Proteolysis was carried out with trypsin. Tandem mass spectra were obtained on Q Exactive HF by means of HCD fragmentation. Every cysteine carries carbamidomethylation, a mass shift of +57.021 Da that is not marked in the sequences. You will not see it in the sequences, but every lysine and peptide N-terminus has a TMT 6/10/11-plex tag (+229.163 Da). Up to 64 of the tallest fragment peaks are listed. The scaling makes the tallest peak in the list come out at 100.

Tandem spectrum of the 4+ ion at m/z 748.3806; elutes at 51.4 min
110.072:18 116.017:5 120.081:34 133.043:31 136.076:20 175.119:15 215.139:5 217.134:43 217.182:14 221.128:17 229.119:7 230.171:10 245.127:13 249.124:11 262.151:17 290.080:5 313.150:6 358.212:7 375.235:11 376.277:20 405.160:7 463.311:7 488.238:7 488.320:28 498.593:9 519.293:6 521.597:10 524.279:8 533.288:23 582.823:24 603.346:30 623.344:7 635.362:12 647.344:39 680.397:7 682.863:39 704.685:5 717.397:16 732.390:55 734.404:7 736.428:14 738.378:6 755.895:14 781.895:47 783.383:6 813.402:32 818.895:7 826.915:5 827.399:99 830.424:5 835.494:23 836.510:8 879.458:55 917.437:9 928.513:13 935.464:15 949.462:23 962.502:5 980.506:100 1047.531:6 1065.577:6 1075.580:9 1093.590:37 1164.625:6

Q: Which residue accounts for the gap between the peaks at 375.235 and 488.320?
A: Gap of 113.085 observed, consistent with residue mass 113.084 for leucine or isoleucine (L/I).

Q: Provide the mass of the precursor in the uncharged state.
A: 2989.493 Da, where the mass equals 4 times (m/z − 1.00728).

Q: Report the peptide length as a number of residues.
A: Residues: 23.

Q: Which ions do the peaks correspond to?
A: 110.072 -> immonium H, 120.081 -> immonium F, 133.043 -> immonium C(cam), 175.119 -> y1+, 215.139 -> internal LT, 221.128 -> internal FT-CO, 229.119 -> internal VE, 230.171 -> whole tag, 245.127 -> y2-NH3+, 249.124 -> internal FT, 262.151 -> y2+, 290.080 -> internal EC, 358.212 -> y3-NH3+, 375.235 -> y3+, 405.160 -> internal CPF, 488.320 -> y4+, 498.593 -> b11+++, 524.279 -> b7-H2O++, 533.288 -> b7++, 582.823 -> b8++, 603.346 -> y5+, 647.344 -> b9++, 680.397 -> b4+, 682.863 -> b10++, 704.685 -> b16+++, 732.390 -> y6+, 738.378 -> b11-H2O++, 827.399 -> b12++, 879.458 -> y7+, 928.513 -> b6+, 949.462 -> b14++, 962.502 -> y8-H2O+, 980.506 -> y8+, 1047.531 -> b16-H2O++, 1065.577 -> b7+, 1075.580 -> y9-H2O+, 1093.590 -> y9+

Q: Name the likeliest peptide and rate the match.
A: HLAEFTHVEAECPFLTFEDLLSR
Certainty: firm, 99%

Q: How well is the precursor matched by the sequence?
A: The theoretical m/z is 748.3784, which gives an error of +2.9 ppm.